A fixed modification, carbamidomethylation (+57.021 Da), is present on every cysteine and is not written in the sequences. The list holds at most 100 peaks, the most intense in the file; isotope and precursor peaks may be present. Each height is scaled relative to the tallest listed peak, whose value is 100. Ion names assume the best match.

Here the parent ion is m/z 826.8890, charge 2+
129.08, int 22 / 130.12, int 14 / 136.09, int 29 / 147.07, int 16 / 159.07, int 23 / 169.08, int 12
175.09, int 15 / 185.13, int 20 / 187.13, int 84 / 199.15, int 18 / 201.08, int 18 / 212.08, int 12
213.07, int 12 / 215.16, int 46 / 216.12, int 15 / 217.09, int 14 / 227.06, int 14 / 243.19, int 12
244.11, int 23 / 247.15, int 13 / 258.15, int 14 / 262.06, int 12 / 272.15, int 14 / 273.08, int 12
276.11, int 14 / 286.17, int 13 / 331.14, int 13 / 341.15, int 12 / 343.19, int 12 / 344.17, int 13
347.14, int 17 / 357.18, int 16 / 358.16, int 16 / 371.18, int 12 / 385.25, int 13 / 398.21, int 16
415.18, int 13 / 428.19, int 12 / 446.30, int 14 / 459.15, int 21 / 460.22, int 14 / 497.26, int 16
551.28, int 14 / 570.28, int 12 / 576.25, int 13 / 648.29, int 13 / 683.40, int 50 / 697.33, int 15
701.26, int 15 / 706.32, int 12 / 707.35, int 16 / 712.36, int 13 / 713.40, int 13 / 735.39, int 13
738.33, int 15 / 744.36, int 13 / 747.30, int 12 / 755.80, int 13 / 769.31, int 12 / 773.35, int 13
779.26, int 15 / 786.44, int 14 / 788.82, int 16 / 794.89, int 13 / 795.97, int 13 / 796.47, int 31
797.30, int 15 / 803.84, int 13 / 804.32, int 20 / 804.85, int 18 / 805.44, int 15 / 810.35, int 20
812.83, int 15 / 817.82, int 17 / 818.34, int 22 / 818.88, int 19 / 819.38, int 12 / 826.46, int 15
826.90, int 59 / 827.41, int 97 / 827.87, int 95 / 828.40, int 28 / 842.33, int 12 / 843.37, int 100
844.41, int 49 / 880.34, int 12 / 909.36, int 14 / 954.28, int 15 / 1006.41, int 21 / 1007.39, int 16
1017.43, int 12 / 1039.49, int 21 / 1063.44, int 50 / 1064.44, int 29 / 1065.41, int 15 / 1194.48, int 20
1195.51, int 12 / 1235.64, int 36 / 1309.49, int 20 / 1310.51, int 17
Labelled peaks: 843.37: y7, 187.13: a2, 1063.44: y9, 844.41: y7 iso1, 215.16: b2, 1064.44: y9 iso1, 136.09: immonium Y, 159.07: immonium W, 129.08: y1-H2O, 459.15: b4, 1006.41: y8, 1309.49: y11, 810.35: b7, 1194.48: y10, 347.14: y3, 1310.51: y11 iso1, 817.82: parent-H2O 2+, 147.07: y1, 1007.39: y8 iso1, 276.11: y2, 446.30: y4, 344.17: b3, 428.19: y4-H2O, 1195.51: y10 iso1
Shortlist:
* TLEDMGYPNWVAEK - 99%
Modified residues: none
Chemical formula: C74H109N17O24S
Monoisotopic mass: 1651.7552 Da
Explained intensity: 33%
Bond coverage: 10 of 13
Observed mass: 1651.763 Da

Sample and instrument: Experimental condition: organism: marine plankton community; material: filtered near-surface seawater particles. Digestion enzyme: trypsin. Measured on Orbitrap Fusion. Low-resolution MS/MS; allow 0.5 m/z on fragment masses.